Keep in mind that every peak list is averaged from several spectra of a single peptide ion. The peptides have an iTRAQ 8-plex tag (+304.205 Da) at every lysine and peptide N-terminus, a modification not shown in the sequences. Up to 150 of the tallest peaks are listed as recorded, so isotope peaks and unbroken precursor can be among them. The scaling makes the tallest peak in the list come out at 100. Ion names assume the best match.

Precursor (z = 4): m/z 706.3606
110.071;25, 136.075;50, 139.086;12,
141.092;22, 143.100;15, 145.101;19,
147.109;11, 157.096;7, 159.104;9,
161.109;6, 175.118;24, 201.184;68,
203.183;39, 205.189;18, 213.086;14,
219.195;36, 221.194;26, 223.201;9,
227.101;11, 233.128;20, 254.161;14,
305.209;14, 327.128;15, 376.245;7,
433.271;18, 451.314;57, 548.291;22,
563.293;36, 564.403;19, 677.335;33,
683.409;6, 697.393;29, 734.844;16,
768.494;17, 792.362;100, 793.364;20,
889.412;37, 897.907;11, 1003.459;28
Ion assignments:
  451.314 y1 +K
  564.403 y2 +L
  768.494 y4 +GF
  433.271 b1 +Q
  548.291 b2 +D
  677.335 b3 +E
  792.362 b4 +D
  889.412 b5 +P
  734.844 b10(2+)
  897.907 b13(2+) +PDN
  213.086 internal DP
  254.161 internal PR
  327.128 internal PDN
  563.293 internal PRPPD
  136.075 Y immonium
  305.209 intact tag
  793.364 b4 M+1
Shortlist:
  QDEDPRPPDNPDNPYGFLK 99%
Modified residues: only the fixed ones | Formula: C111[13C]14H188N32[15N]2O40 | Bond coverage: 10 of 18 | Protein: Photosynthetic NDH subunit of subcomplex B 1, chloroplastic (PNSB1, Q9S9N6) | Organism: Arabidopsis thaliana

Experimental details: The biological source of the sample is Arabidopsis thaliana. Which fragmentation method? HCD.